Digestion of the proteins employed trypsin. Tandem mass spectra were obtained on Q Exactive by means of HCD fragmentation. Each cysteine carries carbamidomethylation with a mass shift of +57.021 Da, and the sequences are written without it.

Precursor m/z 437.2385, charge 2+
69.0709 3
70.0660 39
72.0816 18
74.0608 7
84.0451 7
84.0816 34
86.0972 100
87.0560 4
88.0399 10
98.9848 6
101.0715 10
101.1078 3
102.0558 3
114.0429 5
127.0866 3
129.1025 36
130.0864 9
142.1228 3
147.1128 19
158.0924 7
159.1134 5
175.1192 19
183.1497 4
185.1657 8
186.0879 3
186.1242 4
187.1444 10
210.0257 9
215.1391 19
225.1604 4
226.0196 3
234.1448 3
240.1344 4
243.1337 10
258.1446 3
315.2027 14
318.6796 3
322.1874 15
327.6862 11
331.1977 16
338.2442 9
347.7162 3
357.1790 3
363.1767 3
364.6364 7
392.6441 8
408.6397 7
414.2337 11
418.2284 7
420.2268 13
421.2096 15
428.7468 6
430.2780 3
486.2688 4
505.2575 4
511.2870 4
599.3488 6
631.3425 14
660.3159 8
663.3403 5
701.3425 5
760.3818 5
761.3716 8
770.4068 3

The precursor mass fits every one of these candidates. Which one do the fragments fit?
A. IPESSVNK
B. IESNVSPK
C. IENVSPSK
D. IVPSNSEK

It is C, IENVSPSK.

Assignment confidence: 0.99
Fragment matches:
* 147.1128 = y(1) +K
* 234.1448 = y(2) +S
* 331.1977 = y(3) +P
* 418.2284 = y(4) +S
* 631.3425 = y(6) +NV
* 760.3818 = y(7) +E
* 243.1337 = b(2) +IE
* 357.1790 = b(3) +N
* 129.1025 = y(1)-H2O
* 130.0864 = y(1)-NH3
* 215.1391 = a(2)
* 70.0660 = imm P
* 72.0816 = imm V
* 84.0451 = imm E-H2O
* 84.0816 = imm K-NH3
* 86.0972 = imm L/I
* 87.0560 = imm N
* 101.1078 = imm K
* 102.0558 = imm E